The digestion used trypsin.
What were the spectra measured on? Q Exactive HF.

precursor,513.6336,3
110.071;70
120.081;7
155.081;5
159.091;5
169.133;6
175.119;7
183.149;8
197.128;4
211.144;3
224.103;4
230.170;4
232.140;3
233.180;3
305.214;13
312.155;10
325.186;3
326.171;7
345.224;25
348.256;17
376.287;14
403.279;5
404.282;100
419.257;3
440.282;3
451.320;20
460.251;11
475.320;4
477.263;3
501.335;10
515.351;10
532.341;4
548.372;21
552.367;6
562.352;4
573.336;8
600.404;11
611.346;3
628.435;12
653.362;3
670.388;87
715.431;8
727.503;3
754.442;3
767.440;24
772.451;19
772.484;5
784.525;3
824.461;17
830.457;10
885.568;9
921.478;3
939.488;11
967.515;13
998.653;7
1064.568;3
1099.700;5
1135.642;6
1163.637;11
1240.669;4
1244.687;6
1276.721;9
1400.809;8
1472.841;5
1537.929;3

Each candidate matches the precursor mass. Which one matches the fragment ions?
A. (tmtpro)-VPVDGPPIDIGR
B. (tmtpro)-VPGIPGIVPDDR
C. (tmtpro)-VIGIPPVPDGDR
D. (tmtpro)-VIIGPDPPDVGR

It's A: (tmtpro)-VPVDGPPIDIGR.

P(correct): 0.99
Interpreted peaks: b1+ = 404.282, y6+ = 670.388, y3+ = 345.224, y7+ = 767.440, b5+ = 772.451, y8+ = 824.461, a1+ = 376.287, cleaved tag = 305.214, b3+ = 600.404, y9+ = 939.488, y4+ = 460.251, b2+ = 501.335, int. PVD = 312.155, y5+ = 573.336, int. PI-CO = 183.149, b4+ = 715.431, y1+ = 175.119, int. PID = 326.171, int. PV-CO = 169.133, int. GP = 155.081, int. PV = 197.128, int. PI = 211.144, y2+ = 232.140, y9-H2O+ = 921.478, y6-NH3+ = 653.362, b5-H2O+ = 754.442